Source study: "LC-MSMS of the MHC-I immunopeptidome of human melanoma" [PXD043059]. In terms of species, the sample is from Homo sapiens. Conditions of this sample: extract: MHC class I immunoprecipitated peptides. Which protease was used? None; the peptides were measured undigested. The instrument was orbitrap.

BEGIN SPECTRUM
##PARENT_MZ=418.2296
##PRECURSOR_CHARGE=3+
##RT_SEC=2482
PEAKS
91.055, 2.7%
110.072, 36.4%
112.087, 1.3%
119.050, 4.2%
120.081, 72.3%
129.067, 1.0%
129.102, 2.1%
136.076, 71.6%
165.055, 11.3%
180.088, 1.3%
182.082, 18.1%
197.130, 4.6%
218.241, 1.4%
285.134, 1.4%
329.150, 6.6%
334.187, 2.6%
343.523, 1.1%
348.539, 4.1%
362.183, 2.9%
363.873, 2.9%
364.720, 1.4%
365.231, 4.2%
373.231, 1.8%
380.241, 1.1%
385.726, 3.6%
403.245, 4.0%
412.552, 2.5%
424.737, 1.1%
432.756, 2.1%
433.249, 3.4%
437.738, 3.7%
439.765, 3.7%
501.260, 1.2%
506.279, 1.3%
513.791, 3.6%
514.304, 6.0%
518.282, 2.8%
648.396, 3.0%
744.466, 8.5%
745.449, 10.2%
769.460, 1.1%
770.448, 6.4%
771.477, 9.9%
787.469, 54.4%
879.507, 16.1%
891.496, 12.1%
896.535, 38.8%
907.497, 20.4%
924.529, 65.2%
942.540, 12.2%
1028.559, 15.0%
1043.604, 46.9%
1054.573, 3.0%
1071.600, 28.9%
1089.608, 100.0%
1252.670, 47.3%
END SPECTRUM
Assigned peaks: 182.082 is y1 +Y | 329.150 is y2 +F | 891.496 is y6 | 1028.559 is y7 +H | 343.523 is y7^3 | 362.183 is b3 +(pyro)-QIH | 518.282 is b4 +R | 787.469 is b6 +IR | 924.529 is b7 +H | 1071.600 is b8 +F | 437.738 is y6-NH3^2 | 501.260 is b4-NH3 | 769.460 is b6-H2O | 770.448 is b6-NH3 | 385.726 is b6-NH3^2 | 907.497 is b7-NH3 | 1054.573 is b8-NH3 | 197.130 is a2 | 334.187 is a3 | 896.535 is a7 | 1043.604 is a8 | 412.552 is p-NH3^3 | 1252.670 is p | 285.134 is int. HF | 110.072 is immonium H | 112.087 is immonium R-NH3 | 120.081 is immonium F | 136.076 is immonium Y
Best candidate: (pyro)-QIHRIRHFY
How sure: firm, 99%
Chemical formula: C59H85N19O12
Theoretical neutral mass: 1251.6625 Da
Error: +3.6 ppm
Matched intensity: 72%
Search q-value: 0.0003
From protein: GTP-binding protein 4 (GTPBP4, Q9BZE4)
Species: Homo sapiens
Precursor neutral mass: 1251.667 Da
Residues the ladder does not order: Q1-I2, I5-R6